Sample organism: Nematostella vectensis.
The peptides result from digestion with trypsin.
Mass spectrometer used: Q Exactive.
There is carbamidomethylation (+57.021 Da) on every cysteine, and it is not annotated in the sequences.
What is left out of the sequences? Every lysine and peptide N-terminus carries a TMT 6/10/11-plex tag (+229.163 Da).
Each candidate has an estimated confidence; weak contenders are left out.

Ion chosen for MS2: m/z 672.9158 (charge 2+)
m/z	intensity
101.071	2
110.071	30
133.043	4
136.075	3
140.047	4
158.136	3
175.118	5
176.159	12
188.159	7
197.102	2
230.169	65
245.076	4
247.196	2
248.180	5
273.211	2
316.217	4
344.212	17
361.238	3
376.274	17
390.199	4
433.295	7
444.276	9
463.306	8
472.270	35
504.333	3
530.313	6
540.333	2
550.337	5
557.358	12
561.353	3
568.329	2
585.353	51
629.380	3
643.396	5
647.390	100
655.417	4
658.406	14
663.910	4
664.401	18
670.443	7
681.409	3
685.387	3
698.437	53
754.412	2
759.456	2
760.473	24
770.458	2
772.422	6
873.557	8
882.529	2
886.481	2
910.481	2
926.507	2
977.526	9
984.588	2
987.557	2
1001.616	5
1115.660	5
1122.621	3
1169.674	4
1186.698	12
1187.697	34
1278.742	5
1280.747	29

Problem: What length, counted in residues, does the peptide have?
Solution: The peptide is 8 residues long.

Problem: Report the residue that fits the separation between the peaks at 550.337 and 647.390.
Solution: Observed difference: 97.053. Matching residue: proline (P). Residue mass: 97.053.

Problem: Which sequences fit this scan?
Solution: NQLLPSSK
ID confidence: 99%

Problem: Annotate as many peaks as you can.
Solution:
101.07,immonium Q
230.17,cleaved tag
316.22,a1
344.21,b1
376.27,y1
444.28,a2
463.31,y2
472.27,b2
550.34,y3
557.36,a3
568.33,b3-NH3
585.35,b3
629.38,y4-H2O
647.39,y4
663.91,parent-H2O++
664.40,parent-NH3++
670.44,a4
681.41,b4-NH3
698.44,b4
760.47,y5
873.56,y6
882.53,b6
984.59,y7-NH3
1001.62,y7

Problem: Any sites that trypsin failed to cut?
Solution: Missed sites: 0.

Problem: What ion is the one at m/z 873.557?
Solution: The signal at m/z 873.557 corresponds to y6, namely the last 6 residues (LLPSSK), charge 1+.

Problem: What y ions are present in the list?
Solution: y1, y2, y3, y4, y5, y6 and y7.